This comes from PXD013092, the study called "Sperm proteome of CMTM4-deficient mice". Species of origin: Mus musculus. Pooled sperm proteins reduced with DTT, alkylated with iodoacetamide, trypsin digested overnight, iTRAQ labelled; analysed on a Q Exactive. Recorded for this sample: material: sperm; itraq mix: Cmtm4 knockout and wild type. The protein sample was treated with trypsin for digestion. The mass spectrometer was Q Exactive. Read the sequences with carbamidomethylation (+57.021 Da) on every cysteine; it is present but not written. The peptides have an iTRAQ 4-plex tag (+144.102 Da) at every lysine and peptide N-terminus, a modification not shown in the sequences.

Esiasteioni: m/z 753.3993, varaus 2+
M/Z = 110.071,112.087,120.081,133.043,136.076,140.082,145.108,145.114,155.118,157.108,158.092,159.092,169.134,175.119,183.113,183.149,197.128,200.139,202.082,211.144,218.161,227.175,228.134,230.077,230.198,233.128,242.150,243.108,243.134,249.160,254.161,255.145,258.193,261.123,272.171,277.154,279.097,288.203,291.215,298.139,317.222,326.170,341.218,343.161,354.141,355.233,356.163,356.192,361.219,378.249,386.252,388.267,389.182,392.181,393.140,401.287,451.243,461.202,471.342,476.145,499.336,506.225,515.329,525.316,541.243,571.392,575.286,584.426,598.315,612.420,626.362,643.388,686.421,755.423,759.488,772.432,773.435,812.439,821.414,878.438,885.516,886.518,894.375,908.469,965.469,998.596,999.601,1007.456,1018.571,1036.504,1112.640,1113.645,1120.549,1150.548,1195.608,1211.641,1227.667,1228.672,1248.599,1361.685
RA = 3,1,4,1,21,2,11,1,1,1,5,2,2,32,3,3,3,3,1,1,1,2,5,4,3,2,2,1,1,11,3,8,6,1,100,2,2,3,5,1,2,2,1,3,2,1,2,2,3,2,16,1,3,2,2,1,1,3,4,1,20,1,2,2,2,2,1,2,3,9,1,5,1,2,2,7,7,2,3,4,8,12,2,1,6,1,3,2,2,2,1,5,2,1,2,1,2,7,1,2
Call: IQLLFCAEDPR - confident
Modified residues: only the fixed ones; Elemental formula: C64[13C]3H108N17[15N]O19S; Calculated monoisotopic mass: 1504.7830 Da; Cleavages seen: 7 of 10; Protein match: Dynein axonemal heavy chain 1 (Dnah1, E9Q8T7); Taxon: Mus musculus; Order not shown by the fragments: C6-D9
Identified fragments:
m/z 175.119: y1+
m/z 272.171: y2+
m/z 894.375: y7+
m/z 1007.456: y8+
m/z 1120.549: y9+
m/z 1248.599: y10+
m/z 258.193: b1+
m/z 386.252: b2+
m/z 499.336: b3+
m/z 612.420: b4+
m/z 759.488: b5+
m/z 157.108: y1-H2O+
m/z 158.092: y1-NH3+
m/z 254.161: y2-H2O+
m/z 255.145: y2-NH3+
m/z 230.198: a1+
m/z 471.342: a3+
m/z 584.426: a4+
m/z 227.175: LL internal
m/z 242.150: QL internal
m/z 355.233: QLL internal
m/z 476.145: CAED internal
m/z 112.087: immonium R-NH3
m/z 120.081: immonium F
m/z 133.043: immonium C(cam)
m/z 145.108: intact tag